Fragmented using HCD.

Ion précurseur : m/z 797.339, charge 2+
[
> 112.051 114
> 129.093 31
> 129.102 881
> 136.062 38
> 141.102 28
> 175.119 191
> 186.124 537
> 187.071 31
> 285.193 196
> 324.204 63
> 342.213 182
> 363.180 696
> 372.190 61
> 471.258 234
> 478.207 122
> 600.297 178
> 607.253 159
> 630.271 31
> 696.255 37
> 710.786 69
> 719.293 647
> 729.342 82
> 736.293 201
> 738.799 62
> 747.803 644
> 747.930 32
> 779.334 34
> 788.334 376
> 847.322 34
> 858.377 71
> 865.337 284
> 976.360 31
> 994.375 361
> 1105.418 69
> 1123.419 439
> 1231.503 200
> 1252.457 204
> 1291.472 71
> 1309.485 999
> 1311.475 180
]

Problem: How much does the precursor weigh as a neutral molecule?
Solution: In daltons, 1592.663, from (m/z − 1.00728) × 2.

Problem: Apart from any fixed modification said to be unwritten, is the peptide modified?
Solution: The answer is no.

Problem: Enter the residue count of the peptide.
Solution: 14 residues in total.

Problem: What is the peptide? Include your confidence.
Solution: {"VGKGEEEEEEDGMR": "99%"}

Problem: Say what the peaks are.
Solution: 1309.49 [y11], 129.10 [a2], 363.18 [y3], 719.29 [y12²⁺], 747.80 [y13²⁺], 186.12 [int(GK)], 1123.42 [y9], 788.33 [p-H2O²⁺], 994.38 [y8], 865.34 [y7], 471.26 [b5], 1252.46 [y10], 736.29 [y6], 1231.50 [b11], 285.19 [b3], 175.12 [y1], 342.21 [b4], 600.30 [b6], 607.25 [y5], 478.21 [y4], 729.34 [b7], 1291.47 [y11-H2O], 858.38 [b8], 1105.42 [y9-H2O], 710.79 [y12-NH3²⁺], 324.20 [b4-H2O], 738.80 [y13-H2O²⁺], 372.19 [int(GKGE)], 847.32 [y7-H2O], 187.07 [int(GE)], 976.36 [y8-H2O]

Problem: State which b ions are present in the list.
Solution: b3, b4, b5, b6, b7, b8 and b11.

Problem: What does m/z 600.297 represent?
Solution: For m/z 600.297, the assignment is b6: the first 6 residues (VGKGEE), charge 1+.

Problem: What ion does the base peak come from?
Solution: The peak at m/z 1309.485 is y11: the last 11 residues (GEEEEEEDGMR), charge 1+.